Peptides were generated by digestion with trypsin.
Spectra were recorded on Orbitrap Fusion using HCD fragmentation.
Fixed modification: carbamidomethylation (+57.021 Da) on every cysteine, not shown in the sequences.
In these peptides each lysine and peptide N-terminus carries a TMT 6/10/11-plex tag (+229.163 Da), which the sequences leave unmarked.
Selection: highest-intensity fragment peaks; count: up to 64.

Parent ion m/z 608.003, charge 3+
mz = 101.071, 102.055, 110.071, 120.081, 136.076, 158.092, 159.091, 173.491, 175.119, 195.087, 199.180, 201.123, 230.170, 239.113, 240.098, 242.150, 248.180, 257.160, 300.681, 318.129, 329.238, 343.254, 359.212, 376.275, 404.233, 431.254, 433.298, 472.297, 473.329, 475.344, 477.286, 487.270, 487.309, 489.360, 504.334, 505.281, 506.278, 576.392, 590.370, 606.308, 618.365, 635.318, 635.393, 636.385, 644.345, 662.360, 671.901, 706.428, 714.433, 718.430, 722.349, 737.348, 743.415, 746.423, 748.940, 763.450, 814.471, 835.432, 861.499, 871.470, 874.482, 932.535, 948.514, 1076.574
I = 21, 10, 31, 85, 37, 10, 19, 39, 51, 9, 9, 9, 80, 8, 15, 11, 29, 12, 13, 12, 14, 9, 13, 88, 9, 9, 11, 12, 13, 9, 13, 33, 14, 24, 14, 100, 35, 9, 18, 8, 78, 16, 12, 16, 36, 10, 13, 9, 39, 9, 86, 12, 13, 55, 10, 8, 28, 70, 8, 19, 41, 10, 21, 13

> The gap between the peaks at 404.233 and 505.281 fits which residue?
The difference is 101.048, which corresponds to threonine (T), residue mass 101.048.

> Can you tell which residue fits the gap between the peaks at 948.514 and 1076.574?
Between the peaks lies a gap of 128.060, matching glutamine (Q), for which the residue mass is 128.059.

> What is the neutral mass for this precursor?
First m/z − 1.00728, then × 3: 1820.987 Da.

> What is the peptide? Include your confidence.
1. SSTLQQLISETMVR [99%]

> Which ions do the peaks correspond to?
- 101.07: immonium Q
- 102.06: immonium E
- 158.09: y1-NH3
- 175.12: y1
- 201.12: internal IS
- 230.17: intact tag
- 242.15: internal LQ
- 257.16: y2-NH3
- 318.13: internal SET
- 404.23: b2
- 477.29: a3
- 487.27: b3-H2O
- 505.28: b3
- 506.28: y4
- 590.37: a4
- 618.37: b4
- 635.32: y5
- 718.43: a5
- 722.35: y6
- 746.42: b5
- 835.43: y7
- 874.48: b6
- 948.51: y8
- 1076.57: y9

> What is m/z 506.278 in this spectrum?
The peak at m/z 506.278 comes from y4, that is, the last 4 residues (TMVR), charge 1+.

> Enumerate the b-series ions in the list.
b2, b3, b4, b5 and b6.

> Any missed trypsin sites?
No missed sites.

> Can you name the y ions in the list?
y1, y4, y5, y6, y7, y8 and y9.